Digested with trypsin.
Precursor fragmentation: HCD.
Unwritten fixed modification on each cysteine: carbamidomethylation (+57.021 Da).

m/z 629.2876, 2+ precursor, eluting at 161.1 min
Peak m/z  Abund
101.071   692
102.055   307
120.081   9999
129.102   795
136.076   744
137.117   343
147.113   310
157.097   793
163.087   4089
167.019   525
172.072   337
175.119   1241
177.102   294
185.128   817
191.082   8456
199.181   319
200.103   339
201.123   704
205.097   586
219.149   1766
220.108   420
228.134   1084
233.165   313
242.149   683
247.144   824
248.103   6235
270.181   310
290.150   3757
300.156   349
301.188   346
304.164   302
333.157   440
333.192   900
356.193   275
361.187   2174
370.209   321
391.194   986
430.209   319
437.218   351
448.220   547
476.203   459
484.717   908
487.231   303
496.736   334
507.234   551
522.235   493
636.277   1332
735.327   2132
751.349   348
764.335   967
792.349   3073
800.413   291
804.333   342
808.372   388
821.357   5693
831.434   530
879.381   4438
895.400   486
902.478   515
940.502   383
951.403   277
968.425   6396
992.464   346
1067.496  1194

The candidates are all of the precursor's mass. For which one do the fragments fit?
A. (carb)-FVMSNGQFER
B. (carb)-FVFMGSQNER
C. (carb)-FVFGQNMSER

C fits best. Matching b and y ions: 7 for A, 9 for B and 13 for C.

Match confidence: very strong, 99%
Peaks accounted for: Imm-F 120.081, b1 191.082, y8 968.425, y7 821.357, a1 163.087, b2 290.150, internal-VF-28 219.149, y5 636.277, y1 175.119, y9 1067.496, y3 391.194, y6 764.335, y8(2+) 484.717, internal-VF 247.144, Imm-Q 101.071, internal-FG 205.097, y4 522.235, y8-17(2+) 476.203, internal-FGQ 333.157, b3 437.218, y7-17 804.333, Imm-E 102.055, y2 304.164, internal-FG-28 177.102, y8-17 951.403